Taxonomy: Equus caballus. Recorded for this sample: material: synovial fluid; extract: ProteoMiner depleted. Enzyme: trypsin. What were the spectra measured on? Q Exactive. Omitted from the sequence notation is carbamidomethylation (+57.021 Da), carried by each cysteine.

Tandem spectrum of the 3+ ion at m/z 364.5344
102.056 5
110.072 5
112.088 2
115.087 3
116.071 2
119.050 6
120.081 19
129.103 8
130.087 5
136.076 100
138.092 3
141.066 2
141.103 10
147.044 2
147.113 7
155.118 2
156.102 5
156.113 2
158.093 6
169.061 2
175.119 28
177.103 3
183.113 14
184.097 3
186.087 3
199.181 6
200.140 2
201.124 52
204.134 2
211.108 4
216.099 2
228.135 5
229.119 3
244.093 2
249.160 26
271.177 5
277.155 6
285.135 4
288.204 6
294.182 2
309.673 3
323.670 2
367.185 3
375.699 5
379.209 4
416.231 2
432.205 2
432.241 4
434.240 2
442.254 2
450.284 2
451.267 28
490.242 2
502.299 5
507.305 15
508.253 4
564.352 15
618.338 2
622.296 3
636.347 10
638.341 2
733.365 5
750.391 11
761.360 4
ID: DLLNEGFRK
Posterior probability: 98%
Elemental formula: C48H78N14O15
Monoisotopic mass: 1090.5771 Da
Mass error: +3.9 ppm
Intensity explained: 33%
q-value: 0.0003
Order not shown by the fragments: D1-L2, F7-R8
Interpreted peaks: 201.124 (a2); 120.081 (Imm-F); 507.305 (y4); 750.391 (y6); 636.347 (y5); 129.103 (y1-H2O); 147.113 (y1); 130.087 (y1-NH3); 375.699 (y6++); 102.056 (Imm-E); 733.365 (y6-NH3); 432.241 (y7++); 211.108 (b2-H2O); 309.673 (y5-H2O++); 229.119 (b2); 367.185 (y6-NH3++); 618.338 (y5-H2O); 112.088 (Imm-R-NH3); 490.242 (internal EGFR); 450.284 (y3)